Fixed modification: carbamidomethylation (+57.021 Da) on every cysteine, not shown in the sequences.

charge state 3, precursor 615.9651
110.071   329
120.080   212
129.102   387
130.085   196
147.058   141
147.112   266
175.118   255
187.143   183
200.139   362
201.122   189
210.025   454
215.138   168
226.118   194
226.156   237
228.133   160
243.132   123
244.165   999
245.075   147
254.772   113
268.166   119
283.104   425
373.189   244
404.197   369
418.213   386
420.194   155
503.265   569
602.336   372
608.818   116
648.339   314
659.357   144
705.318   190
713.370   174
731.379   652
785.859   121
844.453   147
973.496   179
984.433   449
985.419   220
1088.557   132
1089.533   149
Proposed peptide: EGNLDTKDELEVVCPK (high)
PTMs: only the fixed ones | Elemental formula: C77H128N20O30S | Precursor mass error: -4.9 ppm | Explained intensity: 63% | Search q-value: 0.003 | Protein: Hydrogenase maturation factor HypA (hypA, Q6M0H0) | Termini: one end was not made by the enzyme | Stretches of unproven order: E1-T6, K7-D8
Marked peaks:
mz,ion
244.165,y2
731.379,y6
503.265,y4
984.433,b9-H2O
283.104,b3-H2O
129.102,y1-H2O
602.336,y5
404.197,y3
200.139,NL-CO internal
147.112,y1
226.156,y2-H2O
985.419,b9-NH3
130.085,y1-NH3
973.496,y8
713.370,y6-H2O
215.138,EL-CO internal
228.133,NL internal
844.453,y7
245.075,DE internal
243.132,EL internal
608.818,y10^2+

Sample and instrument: Organism of origin: Methanococcus maripaludis. Experimental condition: material: Strep-Tactin affinity-purified protein complexes. Proteolytic enzyme: trypsin. What were the spectra measured on? Orbitrap Fusion Lumos.